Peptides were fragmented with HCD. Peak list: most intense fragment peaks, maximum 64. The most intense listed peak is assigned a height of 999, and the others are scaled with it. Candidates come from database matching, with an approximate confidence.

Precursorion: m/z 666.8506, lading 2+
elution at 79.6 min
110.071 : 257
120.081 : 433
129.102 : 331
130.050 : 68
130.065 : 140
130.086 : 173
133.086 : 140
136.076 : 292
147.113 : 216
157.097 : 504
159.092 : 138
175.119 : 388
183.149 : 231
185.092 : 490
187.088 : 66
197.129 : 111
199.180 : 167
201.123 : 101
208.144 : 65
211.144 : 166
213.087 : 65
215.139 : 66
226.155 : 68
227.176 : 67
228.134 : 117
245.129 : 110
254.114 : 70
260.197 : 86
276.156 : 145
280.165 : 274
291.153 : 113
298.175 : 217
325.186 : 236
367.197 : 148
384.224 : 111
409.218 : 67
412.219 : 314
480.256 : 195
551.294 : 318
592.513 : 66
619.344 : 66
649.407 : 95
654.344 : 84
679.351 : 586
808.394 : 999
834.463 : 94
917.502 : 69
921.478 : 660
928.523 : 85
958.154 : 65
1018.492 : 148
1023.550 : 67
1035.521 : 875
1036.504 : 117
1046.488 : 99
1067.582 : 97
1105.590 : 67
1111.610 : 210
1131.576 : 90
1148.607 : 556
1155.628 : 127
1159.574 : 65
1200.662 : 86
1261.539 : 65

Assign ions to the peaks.
Imm-Y at 136.08; a2 at 157.10; y1 at 175.12; int. PL-CO at 183.15; b2 at 185.09; int. PL at 211.14; int. LN at 228.13; b3-H2O at 280.17; b3 at 298.18; int. PLN at 325.19; a4 at 384.22; y3 at 409.22; b4 at 412.22; y4 at 480.26; y5 at 551.29; b6 at 654.34; y6 at 679.35; y7 at 808.39; y8 at 921.48; y9-NH3 at 1018.49; y9 at 1035.52; y10-NH3 at 1131.58; y10 at 1148.61

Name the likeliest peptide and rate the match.
SPLNLEQAAYAR
Posterior probability: 99%